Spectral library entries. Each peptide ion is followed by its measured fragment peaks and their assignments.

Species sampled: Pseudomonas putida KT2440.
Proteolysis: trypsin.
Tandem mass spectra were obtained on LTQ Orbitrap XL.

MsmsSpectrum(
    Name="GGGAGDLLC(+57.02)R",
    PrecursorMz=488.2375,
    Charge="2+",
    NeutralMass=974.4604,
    masses=[67.738, 72.081, 86.097, 101.071, 115.050, 129.065, 129.102, 143.118, 157.133, 171.112, 172.071, 175.119, 187.144, 215.114, 272.170, 335.148, 448.233, 458.234, 561.318, 589.276, 676.337, 733.362, 803.400, 804.405],
    heights=[4, 50, 57, 10, 12, 10, 19, 20, 36, 27, 72, 25, 19, 41, 33, 20, 43, 26, 47, 42, 18, 100, 10, 16],
    ann=["", "", "immonium L/I", "internal GA-CO", "b2", "internal GA", "", "", "", "", "b3", "y1", "", "", "", "y2", "y3", "", "y4", "", "y5", "y6", "", "y7"]
)
Certainty: 99%

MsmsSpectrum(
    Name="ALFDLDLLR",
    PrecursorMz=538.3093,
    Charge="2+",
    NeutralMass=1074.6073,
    masses=[84.045, 84.081, 86.097, 110.071, 120.081, 136.076, 157.133, 175.119, 185.128, 263.101, 267.149, 299.060, 301.059, 390.191, 401.285, 417.033, 516.318, 567.304, 629.396, 744.421, 779.374, 891.493],
    heights=[4, 2, 74, 4, 100, 2, 67, 6, 31, 4, 21, 21, 16, 7, 11, 9, 11, 11, 17, 25, 7, 45],
    ann=["", "", "immonium L/I", "", "immonium F", "", "a2", "y1", "b2", "internal FD", "", "", "", "", "y3", "", "y4", "", "y5", "y6", "", "y7"]
)
Certainty: 99%

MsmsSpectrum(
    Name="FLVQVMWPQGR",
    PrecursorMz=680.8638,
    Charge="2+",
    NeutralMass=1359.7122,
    masses=[120.081, 129.102, 136.075, 173.128, 175.119, 201.123, 228.133, 233.165, 235.143, 261.160, 378.164, 457.250, 643.328, 756.402, 774.371, 869.482, 873.437, 1001.494, 1097.599, 1100.572],
    heights=[68, 53, 49, 9, 17, 4, 43, 82, 30, 100, 17, 81, 50, 10, 92, 5, 59, 57, 11, 25],
    ann=["immonium F", "", "", "", "y1", "", "internal VQ", "a2", "", "b2", "", "y4", "y5", "", "y6", "", "y7", "y8", "", "y9"]
)
Certainty: 99%